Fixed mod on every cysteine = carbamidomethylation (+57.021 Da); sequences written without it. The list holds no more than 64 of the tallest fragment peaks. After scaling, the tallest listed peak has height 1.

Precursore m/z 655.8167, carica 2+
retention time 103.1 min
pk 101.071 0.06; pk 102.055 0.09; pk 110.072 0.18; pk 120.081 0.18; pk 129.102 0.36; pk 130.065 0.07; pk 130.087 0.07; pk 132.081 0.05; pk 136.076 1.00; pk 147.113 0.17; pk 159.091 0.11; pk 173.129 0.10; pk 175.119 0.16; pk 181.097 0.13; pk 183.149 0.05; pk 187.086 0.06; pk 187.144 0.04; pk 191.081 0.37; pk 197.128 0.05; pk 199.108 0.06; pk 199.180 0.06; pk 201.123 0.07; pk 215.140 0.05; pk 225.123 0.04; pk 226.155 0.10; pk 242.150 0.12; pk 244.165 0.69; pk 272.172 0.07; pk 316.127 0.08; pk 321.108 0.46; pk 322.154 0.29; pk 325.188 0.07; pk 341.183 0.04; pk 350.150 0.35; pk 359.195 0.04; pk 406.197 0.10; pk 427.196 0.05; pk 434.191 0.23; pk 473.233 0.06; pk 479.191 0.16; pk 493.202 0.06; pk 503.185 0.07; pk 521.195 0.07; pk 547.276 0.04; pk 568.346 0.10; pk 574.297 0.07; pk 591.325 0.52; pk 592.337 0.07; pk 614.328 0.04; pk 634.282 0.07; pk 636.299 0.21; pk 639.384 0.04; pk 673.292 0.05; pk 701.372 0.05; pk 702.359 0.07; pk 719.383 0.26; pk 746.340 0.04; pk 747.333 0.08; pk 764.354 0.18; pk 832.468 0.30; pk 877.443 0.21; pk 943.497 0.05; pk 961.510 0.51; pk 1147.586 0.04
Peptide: [Formyl]-EYLLQYNDPK (90%)
Mods: formylation on the N-terminus
Mass error: -0.1 ppm
Cleavages seen: 8 of 9
Protein: NADH dehydrogenase [ubiquinone] 1 beta subcomplex subunit 4 (Ndufb4, Q9CQC7)
Protein positions: 46-55
Species: Mus musculus
Neutral mass: 1309.619 Da
Assigned peaks:
pk 101.071 0.06 <imm Q>; pk 102.055 0.09 <imm E>; pk 110.072 0.18 <unknown>; pk 120.081 0.18 <unknown>; pk 129.102 0.36 <y1-H2O>; pk 130.065 0.07 <unknown>; pk 130.087 0.07 <y1-NH3>; pk 132.081 0.05 <unknown>; pk 136.076 1.00 <imm Y>; pk 147.113 0.17 <y1>; pk 159.091 0.11 <unknown>; pk 173.129 0.10 <unknown>; pk 175.119 0.16 <unknown>; pk 181.097 0.13 <unknown>; pk 183.149 0.05 <unknown>; pk 187.086 0.06 <unknown>; pk 187.144 0.04 <unknown>; pk 191.081 0.37 <unknown>; pk 197.128 0.05 <unknown>; pk 199.108 0.06 <unknown>; pk 199.180 0.06 <unknown>; pk 201.123 0.07 <unknown>; pk 215.140 0.05 <unknown>; pk 225.123 0.04 <unknown>; pk 226.155 0.10 <y2-H2O>; pk 242.150 0.12 <unknown>; pk 244.165 0.69 <y2>; pk 272.172 0.07 <unknown>; pk 316.127 0.08 <unknown>; pk 321.108 0.46 <b2>; pk 322.154 0.29 <unknown>; pk 325.188 0.07 <unknown>; pk 341.183 0.04 <y3-H2O>; pk 350.150 0.35 <unknown>; pk 359.195 0.04 <y3>; pk 406.197 0.10 <a3>; pk 427.196 0.05 <unknown>; pk 434.191 0.23 <b3>; pk 473.233 0.06 <y4>; pk 479.191 0.16 <unknown>; pk 493.202 0.06 <unknown>; pk 503.185 0.07 <unknown>; pk 521.195 0.07 <int(QYND)>; pk 547.276 0.04 <b4>; pk 568.346 0.10 <unknown>; pk 574.297 0.07 <unknown>; pk 591.325 0.52 <unknown>; pk 592.337 0.07 <unknown>; pk 614.328 0.04 <unknown>; pk 634.282 0.07 <unknown>; pk 636.299 0.21 <y5>; pk 639.384 0.04 <unknown>; pk 673.292 0.05 <unknown>; pk 701.372 0.05 <unknown>; pk 702.359 0.07 <unknown>; pk 719.383 0.26 <unknown>; pk 746.340 0.04 <y6-H2O>; pk 747.333 0.08 <y6-NH3>; pk 764.354 0.18 <y6>; pk 832.468 0.30 <unknown>; pk 877.443 0.21 <y7>; pk 943.497 0.05 <unknown>; pk 961.510 0.51 <unknown>; pk 1147.586 0.04 <unknown>

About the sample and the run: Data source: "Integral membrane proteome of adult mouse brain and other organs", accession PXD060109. Species: Mus musculus. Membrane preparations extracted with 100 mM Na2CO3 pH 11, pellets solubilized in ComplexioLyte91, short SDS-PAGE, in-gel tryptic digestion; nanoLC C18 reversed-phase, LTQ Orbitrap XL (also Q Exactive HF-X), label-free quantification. Sample conditions: genotype: wild type; material: skeletal muscle; extract: integral membrane fraction (carbonate-extracted); time: adult. The sample was digested using trypsin.